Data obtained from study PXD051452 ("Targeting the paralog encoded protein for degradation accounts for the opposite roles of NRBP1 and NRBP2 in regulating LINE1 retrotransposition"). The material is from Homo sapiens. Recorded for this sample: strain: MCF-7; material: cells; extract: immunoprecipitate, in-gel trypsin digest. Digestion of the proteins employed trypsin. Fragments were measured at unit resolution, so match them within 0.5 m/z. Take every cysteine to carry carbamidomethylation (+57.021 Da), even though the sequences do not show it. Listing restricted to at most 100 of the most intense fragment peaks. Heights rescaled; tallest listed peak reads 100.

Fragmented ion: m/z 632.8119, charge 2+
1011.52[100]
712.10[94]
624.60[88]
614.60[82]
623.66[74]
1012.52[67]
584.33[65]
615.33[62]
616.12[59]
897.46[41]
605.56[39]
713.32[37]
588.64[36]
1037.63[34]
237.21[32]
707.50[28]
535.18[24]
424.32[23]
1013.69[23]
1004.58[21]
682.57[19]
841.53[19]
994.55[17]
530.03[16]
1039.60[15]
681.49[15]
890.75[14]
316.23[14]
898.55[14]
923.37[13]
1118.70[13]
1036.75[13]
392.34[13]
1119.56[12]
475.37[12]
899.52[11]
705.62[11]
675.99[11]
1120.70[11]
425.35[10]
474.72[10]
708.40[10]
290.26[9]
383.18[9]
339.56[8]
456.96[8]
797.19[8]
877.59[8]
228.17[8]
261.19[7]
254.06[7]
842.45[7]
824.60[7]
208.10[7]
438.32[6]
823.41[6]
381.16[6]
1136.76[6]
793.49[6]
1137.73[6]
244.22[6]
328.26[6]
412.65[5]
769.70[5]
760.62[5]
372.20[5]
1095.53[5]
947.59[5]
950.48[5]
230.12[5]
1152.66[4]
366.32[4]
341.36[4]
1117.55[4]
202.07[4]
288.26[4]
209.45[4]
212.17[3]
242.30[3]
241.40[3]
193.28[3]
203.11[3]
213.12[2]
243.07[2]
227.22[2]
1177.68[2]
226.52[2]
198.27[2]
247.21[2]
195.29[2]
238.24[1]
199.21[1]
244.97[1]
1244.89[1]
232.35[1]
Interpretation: [Delta:H(2)C(2)]-VKNSEEQYNK (fair, 80%) / anything else (speculative, 20%)
Ions assigned: 1011.52 -> y8; 623.66 -> p-H2O^2; 1012.52 -> y8 iso1; 584.33 -> b5; 897.46 -> y7; 237.21 -> b2-NH3; 424.32 -> y3; 1004.58 -> b8; 841.53 -> b7; 994.55 -> y8-NH3; 681.49 -> y5; 898.55 -> y7 iso1; 1118.70 -> b9; 261.19 -> y2; 842.45 -> b7 iso1; 438.32 -> b4-NH3; 823.41 -> b7-H2O; 793.49 -> y6-NH3; 244.22 -> y2-NH3; 341.36 -> y5^2